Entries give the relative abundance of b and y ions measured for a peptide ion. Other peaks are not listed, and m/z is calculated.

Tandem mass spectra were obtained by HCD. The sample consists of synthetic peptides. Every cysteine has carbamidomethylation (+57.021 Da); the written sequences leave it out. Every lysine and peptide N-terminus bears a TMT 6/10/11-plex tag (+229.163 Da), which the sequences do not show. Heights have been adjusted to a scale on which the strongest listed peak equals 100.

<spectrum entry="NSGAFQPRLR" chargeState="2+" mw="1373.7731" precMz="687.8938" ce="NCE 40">
<mz>175.119 288.203 344.213 431.245 488.267 516.291 541.357 544.296 559.304 600.838 706.372 834.431 944.542 1031.574 1087.585</mz>
<intensity>100 16 37 14 16 7 13 19 51 10 41 59 8 14 7</intensity>
<assignment>"y1" "y2" "b1" "b2" "b3" "y9(2+)" "y4" "b8(2+)" "b4" "b9(2+)" "b5" "b6" "y8" "y9" "b8"</assignment>
</spectrum>

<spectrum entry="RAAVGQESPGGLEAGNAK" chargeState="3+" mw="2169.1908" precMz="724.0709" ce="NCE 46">
<mz>342.721 376.276 386.271 406.751 447.313 471.272 514.788 528.346 561.356 591.825 618.377 620.336 627.414 676.878 684.435 689.414 812.494 818.457 941.537 988.562 1028.569 1239.664</mz>
<intensity>11 100 31 43 64 72 59 13 21 42 75 36 16 7 28 61 25 33 35 9 22 11</intensity>
<assignment>"b5(2+)" "y1" "b1" "b6(2+)" "y2" "b7(2+)" "b8(2+)" "b3" "y3" "b10(2+)" "y4" "b11(2+)" "b4" "b12(2+)" "b5" "y5" "b6" "y6" "b7" "y8" "b8" "b11"</assignment>
</spectrum>

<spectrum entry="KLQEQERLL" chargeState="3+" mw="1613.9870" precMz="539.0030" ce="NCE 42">
<mz>132.102 245.186 294.218 350.760 401.287 414.789 479.310 530.330 543.340 587.428 607.861 658.388 700.512 787.431 828.571 915.489 957.613 1028.573 1214.714</mz>
<intensity>26 21 90 67 68 90 100 14 59 12 68 29 3 18 3 23 3 23 2</intensity>
<assignment>"y1" "y2" "b1(2+)" "b2(2+)" "y3" "b3(2+)" "b4(2+)" "y4" "b5(2+)" "b1" "b6(2+)" "y5" "b2" "y6" "b3" "y7" "b4" "y8" "b6"</assignment>
</spectrum>

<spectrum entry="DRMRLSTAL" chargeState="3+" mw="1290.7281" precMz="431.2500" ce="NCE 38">
<mz>132.102 203.139 251.153 316.673 345.197 394.724 451.266 474.276 494.782 545.305 580.824 632.339 791.444</mz>
<intensity>100 22 19 4 36 20 6 20 13 41 12 3 6</intensity>
<assignment>"y1" "y2" "b2(2+)" "b3(2+)" "b1" "b4(2+)" "b5(2+)" "y8(2+)" "b6(2+)" "b7(2+)" "b8(2+)" "b3" "y7"</assignment>
</spectrum>